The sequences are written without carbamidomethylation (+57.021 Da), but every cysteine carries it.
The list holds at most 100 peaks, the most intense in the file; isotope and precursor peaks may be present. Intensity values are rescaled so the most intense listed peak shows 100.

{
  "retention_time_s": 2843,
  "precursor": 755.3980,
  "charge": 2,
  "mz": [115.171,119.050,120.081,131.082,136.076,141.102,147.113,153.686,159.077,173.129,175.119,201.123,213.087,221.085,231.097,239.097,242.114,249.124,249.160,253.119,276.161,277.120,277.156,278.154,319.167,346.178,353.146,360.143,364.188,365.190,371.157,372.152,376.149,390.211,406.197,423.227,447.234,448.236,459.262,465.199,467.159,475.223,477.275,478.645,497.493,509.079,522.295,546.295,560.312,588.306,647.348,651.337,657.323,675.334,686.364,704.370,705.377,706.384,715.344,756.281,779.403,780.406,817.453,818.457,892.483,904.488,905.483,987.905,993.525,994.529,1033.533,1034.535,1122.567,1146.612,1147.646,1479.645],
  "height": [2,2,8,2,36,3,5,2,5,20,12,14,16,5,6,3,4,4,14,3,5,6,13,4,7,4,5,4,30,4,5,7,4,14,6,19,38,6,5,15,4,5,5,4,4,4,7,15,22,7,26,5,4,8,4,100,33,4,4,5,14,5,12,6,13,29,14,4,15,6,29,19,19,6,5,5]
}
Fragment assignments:
- y1+, 175.119
- y3+, 390.211
- y4+, 447.234
- y5+, 560.312
- y6+, 647.348
- y7+, 704.370
- y8+, 817.453
- y9+, 904.488
- y10+, 1033.533
- y11+, 1146.612
- b2+, 201.123
- b3+, 364.188
- b4+, 477.275
- y7-H2O+, 686.364
- b3-H2O+, 346.178
- b4-H2O+, 459.262
- b5-H2O+, 588.306
- b6-H2O+, 675.334
- a2+, 173.129
- internal IY-CO, 249.160
- internal IY, 277.156
- internal YIQ[+0.9840], 406.197
- Imm-Y, 136.076
- b3+ iso1, 365.190
- y4+ iso1, 448.236
- y7+ iso1, 705.377
- y7+ iso2, 706.384
- y8+ iso1, 818.457
- y9+ iso1, 905.483
- y10+ iso1, 1034.535
Suggested sequence: SIYIQ[+0.9840]SIGSLGNTR [99%]
Formula: C65H108N18O23 | Monoisotopic mass: 1508.7835 Da | Protein match: Archaemetzincin-2 (AMZ2, Q86W34) | Residues: 88-101 | Protein's organism: Homo sapiens | Neutral mass: 1508.781 Da

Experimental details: Origin (species): Homo sapiens. Proteolysis: trypsin. Dissociation method: HCD.